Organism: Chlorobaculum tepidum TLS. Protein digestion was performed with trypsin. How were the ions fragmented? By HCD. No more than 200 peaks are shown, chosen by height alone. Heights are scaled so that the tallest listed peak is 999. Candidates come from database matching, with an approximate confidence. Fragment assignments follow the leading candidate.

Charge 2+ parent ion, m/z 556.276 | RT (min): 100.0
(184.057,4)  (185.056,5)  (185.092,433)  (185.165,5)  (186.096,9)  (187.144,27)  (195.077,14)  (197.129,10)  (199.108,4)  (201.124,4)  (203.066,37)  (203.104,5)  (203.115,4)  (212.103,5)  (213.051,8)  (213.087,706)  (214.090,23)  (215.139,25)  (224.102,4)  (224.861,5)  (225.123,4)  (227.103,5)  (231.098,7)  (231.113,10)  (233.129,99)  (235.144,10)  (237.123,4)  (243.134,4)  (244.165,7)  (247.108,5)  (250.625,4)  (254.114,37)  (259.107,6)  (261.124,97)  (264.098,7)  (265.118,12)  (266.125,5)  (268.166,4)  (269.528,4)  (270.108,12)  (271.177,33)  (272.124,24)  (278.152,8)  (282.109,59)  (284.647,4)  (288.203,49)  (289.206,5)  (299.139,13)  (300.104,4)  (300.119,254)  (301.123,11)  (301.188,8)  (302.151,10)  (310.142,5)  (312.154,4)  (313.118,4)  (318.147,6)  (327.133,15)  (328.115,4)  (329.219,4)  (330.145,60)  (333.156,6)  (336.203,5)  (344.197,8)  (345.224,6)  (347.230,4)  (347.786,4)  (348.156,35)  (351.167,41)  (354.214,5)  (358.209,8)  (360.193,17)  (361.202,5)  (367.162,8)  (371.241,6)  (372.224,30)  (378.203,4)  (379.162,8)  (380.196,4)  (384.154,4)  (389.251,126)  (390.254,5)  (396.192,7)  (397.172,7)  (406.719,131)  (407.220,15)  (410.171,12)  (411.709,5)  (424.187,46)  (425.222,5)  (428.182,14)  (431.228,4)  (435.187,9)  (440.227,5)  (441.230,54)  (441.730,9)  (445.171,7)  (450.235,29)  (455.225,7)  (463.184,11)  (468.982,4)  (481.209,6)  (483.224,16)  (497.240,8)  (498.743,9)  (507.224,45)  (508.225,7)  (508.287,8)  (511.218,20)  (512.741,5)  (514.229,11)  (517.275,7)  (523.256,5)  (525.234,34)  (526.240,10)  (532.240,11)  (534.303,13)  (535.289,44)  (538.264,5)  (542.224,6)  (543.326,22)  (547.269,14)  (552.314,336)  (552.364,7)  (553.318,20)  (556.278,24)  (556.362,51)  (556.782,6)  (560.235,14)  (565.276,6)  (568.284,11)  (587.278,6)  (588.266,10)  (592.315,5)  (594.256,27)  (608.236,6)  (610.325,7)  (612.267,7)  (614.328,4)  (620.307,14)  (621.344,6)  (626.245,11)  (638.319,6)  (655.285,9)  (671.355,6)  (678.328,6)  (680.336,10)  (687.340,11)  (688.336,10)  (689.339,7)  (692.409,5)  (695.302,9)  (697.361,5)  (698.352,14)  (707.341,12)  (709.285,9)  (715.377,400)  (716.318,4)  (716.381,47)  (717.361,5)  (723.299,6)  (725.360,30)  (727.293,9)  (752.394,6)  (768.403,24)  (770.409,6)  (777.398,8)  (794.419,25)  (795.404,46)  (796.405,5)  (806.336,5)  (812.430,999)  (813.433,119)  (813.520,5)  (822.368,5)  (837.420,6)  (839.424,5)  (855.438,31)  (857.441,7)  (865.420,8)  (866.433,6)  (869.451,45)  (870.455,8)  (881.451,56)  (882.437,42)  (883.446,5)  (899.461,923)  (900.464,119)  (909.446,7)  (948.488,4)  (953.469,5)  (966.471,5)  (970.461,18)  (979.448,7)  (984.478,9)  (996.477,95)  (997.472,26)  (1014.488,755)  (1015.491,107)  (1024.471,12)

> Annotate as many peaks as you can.
288.203 -> y2 +IR | 389.251 -> y3 +T | 552.314 -> y4 +Y | 715.377 -> y5 +Y | 812.430 -> y6 +P | 406.719 -> y6²⁺ | 899.461 -> y7 +S | 450.235 -> y7²⁺ | 1014.488 -> y8 +D | 213.087 -> b2 +PD | 300.119 -> b3 +S | 397.172 -> b4 +P | 560.235 -> b5 +Y | 723.299 -> b6 +Y | 271.177 -> y2-NH3 | 371.241 -> y3-H2O | 372.224 -> y3-NH3 | 534.303 -> y4-H2O | 535.289 -> y4-NH3 | 697.361 -> y5-H2O | 698.352 -> y5-NH3 | 794.419 -> y6-H2O | 795.404 -> y6-NH3 | 881.451 -> y7-H2O | 882.437 -> y7-NH3 | 441.230 -> y7-H2O²⁺ | 996.477 -> y8-H2O | 498.743 -> y8-H2O²⁺ | 195.077 -> b2-H2O | 282.109 -> b3-H2O | 379.162 -> b4-H2O | 542.224 -> b5-H2O | 806.336 -> b7-H2O | 185.092 -> a2 | 272.124 -> a3 | 532.240 -> a5 | 695.302 -> a6 | 547.269 -> precursor-H2O²⁺ | 556.278 -> precursor²⁺ | 185.056 -> DS-H2O internal | 187.144 -> TI-CO internal | 197.129 -> TI-H2O internal | 203.066 -> DS internal | 215.139 -> TI internal | 233.129 -> PY-CO internal | 237.123 -> YT-CO internal | 247.108 -> YT-H2O internal | 261.124 -> PY internal | 265.118 -> YT internal | 299.139 -> YY-CO internal | 327.133 -> YY internal | 330.145 -> SPY-H2O internal | 348.156 -> SPY internal | 360.193 -> YTI-H2O internal | 378.203 -> YTI internal | 410.171 -> YYT-H2O internal | 424.187 -> PYY internal | 428.182 -> YYT internal | 463.184 -> DSPY internal | 511.218 -> SPYY internal | 525.234 -> PYYT internal | 638.319 -> PYYTI internal | 186.096 -> a2 isotope | 214.090 -> b2 isotope | 289.206 -> y2 isotope | 301.123 -> b3 isotope | 390.254 -> y3 isotope | 407.220 -> y6²⁺ isotope | 441.730 -> y7-H2O²⁺ isotope | 526.240 -> PYYT internal isotope | 553.318 -> y4 isotope | 556.782 -> precursor²⁺ isotope | 716.381 -> y5 isotope | 796.405 -> y6-NH3 isotope | 813.433 -> y6 isotope | 883.446 -> y7-NH3 isotope | 900.464 -> y7 isotope | 997.472 -> y8-H2O isotope | 1015.491 -> y8 isotope

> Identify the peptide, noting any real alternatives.
PDSPYYTIR
Match confidence: 99%

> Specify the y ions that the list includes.
y2, y3, y4, y5, y6, y7 and y8.

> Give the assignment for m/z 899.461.
What appears at m/z 899.461 is y7, namely the last 7 residues (SPYYTIR), charge 1+.